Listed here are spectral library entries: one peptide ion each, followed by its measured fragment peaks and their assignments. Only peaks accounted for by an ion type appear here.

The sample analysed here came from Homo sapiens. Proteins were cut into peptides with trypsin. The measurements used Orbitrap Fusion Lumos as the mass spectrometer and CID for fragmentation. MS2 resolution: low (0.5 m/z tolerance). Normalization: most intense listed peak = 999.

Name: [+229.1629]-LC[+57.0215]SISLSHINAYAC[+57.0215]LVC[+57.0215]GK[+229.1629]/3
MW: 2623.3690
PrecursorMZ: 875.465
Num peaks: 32
376.35 67 y(1)
433.36 166 y(2)
564.61 371 b(8)++
593.42 731 y(3)
594.42 189 y(3) M+1
621.18 395 b(9)++
677.89 271 b(10)++
692.54 434 y(4)
693.54 150 y(4) M+1
704.71 73 b(11)-H2O++
713.76 999 b(11)++
772.59 73 b(5)-H2O
795.35 752 b(12)++
805.59 206 y(5)
806.57 104 y(5) M+1
818.26 109 y(12)++
830.45 278 b(13)++
903.70 100 b(6)
910.47 136 b(14)++
965.63 430 y(6)
972.64 104 b(7)-H2O
990.68 204 b(7)
991.66 148 b(7) M+1
1016.55 128 b(16)++
1036.66 394 y(7)
1037.68 289 y(7) M+1
1125.39 73 b(18)++
1199.66 293 y(8)
1200.67 231 y(8) M+1
1270.75 113 y(9)
1271.72 94 y(9) M+1
1384.80 227 y(10)
P(correct): 0.99

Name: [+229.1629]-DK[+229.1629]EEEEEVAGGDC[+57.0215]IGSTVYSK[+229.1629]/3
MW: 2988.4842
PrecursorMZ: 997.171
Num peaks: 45
376.27 92 y(1)
463.34 212 y(2)
626.44 681 y(3)
627.43 174 y(3) M+1
674.58 770 a(2) or b(7)++
724.23 769 b(8)++
725.46 322 y(4)
726.51 116 y(4) M+1
759.64 779 b(9)++
772.75 103 y(13)++
788.18 330 b(10)++
816.73 209 b(11)++
826.61 276 y(5)
827.54 114 y(5) M+1
874.26 999 b(12)++
913.57 269 y(6)
914.54 131 y(6) M+1
952.63 82 y(7)-H2O
954.24 772 b(13)++
970.59 819 y(7)
971.60 519 y(7) M+1
1010.85 216 b(14)++
1039.34 443 b(15)++
1073.77 143 b(16)-H2O++
1082.88 354 b(16)++
1083.72 219 y(8)
1084.69 125 y(8) M+1
1133.43 195 b(17)++
1183.03 454 b(18)++
1218.75 84 b(6)
1243.82 272 y(9)
1244.75 192 y(9) M+1
1264.59 408 b(19)++
1308.03 107 b(20)++
1323.62 199 y(20)++
1347.81 114 b(7)
1348.75 93 b(7) M+1
1358.73 74 y(10)
1415.84 89 y(11)
1446.80 165 b(8)
1447.82 181 b(8) M+1
1472.84 234 y(12)
1517.87 222 b(9)
1518.79 145 b(9) M+1
1543.89 174 y(13)
P(correct): 0.99

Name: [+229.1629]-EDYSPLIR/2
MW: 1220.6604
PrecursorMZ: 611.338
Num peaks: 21
175.07 40 y(1)
271.22 44 y(2)-NH3
331.23 49 a(1)
359.26 104 b(1)
474.26 870 b(2)
481.35 58 y(4)-NH3
498.41 72 y(4)
585.43 76 y(5)
602.42 179 precursor-H2O++
637.34 73 b(3)
706.39 135 b(4)-H2O
724.40 322 b(4)
748.54 999 y(6)
845.52 18 y(7)-H2O
846.53 26 y(7)-NH3
863.51 184 y(7)
864.57 18 y(7) M+1
906.52 58 a(6)
934.57 539 b(6)
1019.66 58 a(7)
1047.64 377 b(7)
P(correct): 0.99